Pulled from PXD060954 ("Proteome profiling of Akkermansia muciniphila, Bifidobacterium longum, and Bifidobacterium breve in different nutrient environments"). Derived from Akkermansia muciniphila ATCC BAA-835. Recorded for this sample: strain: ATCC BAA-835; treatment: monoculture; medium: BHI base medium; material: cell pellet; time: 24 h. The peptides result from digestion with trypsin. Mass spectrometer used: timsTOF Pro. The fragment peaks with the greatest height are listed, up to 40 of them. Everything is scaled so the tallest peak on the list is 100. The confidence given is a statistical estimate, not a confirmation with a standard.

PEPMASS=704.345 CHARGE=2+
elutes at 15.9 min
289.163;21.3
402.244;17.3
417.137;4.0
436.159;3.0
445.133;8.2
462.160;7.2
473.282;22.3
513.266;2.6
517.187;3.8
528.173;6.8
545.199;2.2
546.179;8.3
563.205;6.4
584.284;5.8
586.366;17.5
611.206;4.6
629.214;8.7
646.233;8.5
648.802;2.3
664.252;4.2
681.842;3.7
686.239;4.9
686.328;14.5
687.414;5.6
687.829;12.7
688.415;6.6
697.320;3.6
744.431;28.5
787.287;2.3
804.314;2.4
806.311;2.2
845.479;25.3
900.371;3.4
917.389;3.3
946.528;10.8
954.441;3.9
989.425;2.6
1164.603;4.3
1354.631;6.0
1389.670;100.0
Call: QDW[+31.9898]TTGTLALGGR - 90%
Mods: dioxidation on W3 | Backbone bonds with an ion: 9 of 12 | Neutral mass: 1406.675 Da
Matched peaks:
* 744.431 = y8
* 845.479 = y9
* 473.282 = y5
* 289.163 = y3
* 586.366 = y6
* 402.244 = y4
* 946.528 = y10
* 546.179 = b4-NH3
* 445.133 = b3-NH3
* 462.160 = b3
* 563.205 = b4
* 687.414 = y7
* 1164.603 = y11
* 664.252 = b5
* 917.389 = b8-H2O
* 989.425 = b9-NH3
* 804.314 = b7-H2O
* 545.199 = b4-H2O